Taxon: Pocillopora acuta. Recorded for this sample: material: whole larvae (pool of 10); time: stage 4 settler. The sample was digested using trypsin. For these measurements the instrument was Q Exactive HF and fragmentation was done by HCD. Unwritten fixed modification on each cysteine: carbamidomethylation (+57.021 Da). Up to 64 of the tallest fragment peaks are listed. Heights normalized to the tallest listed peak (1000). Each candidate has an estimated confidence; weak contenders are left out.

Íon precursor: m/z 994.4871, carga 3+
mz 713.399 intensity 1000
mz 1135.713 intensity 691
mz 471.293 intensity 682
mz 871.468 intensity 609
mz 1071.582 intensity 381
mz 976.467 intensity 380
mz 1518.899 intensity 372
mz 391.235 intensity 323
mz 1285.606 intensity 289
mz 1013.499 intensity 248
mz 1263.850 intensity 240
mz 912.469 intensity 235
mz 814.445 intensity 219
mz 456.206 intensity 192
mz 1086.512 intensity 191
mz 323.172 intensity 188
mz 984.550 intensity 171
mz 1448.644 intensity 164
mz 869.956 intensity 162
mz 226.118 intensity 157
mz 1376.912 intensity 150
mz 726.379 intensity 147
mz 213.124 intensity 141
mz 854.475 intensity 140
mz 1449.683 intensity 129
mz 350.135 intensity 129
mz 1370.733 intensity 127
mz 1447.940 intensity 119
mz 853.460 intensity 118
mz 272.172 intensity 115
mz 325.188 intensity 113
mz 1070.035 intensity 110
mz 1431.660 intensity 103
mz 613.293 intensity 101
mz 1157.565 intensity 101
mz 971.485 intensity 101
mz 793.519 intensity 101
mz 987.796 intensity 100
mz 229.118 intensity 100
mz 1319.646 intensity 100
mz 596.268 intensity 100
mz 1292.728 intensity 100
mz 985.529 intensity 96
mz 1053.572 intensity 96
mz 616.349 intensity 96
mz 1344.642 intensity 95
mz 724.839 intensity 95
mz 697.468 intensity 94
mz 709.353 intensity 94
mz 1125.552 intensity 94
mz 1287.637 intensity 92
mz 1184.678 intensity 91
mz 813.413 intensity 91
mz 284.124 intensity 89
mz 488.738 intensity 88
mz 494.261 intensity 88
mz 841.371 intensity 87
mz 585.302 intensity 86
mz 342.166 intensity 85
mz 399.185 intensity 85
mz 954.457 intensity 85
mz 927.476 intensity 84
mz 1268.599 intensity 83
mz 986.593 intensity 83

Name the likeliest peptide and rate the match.
GPEPLSNYLDAQYYGEISIGTPPQPFK
P(correct): 99%

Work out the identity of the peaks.
391.235 = y3, 616.349 = y5, 713.399 = y6, 814.445 = y7, 871.468 = y8, 984.550 = y9, 1071.582 = y10, 1184.678 = y11, 1370.733 = y13, 284.124 = b3, 494.261 = b5, 971.485 = b9, 1086.512 = b10, 1285.606 = b12, 853.460 = y8-H2O, 1053.572 = y10-H2O, 841.371 = b8-NH3, 954.457 = b9-NH3, 226.118 = int. PQ, 229.118 = int. LD, 323.172 = int. PPQ, 350.135 = int. YGE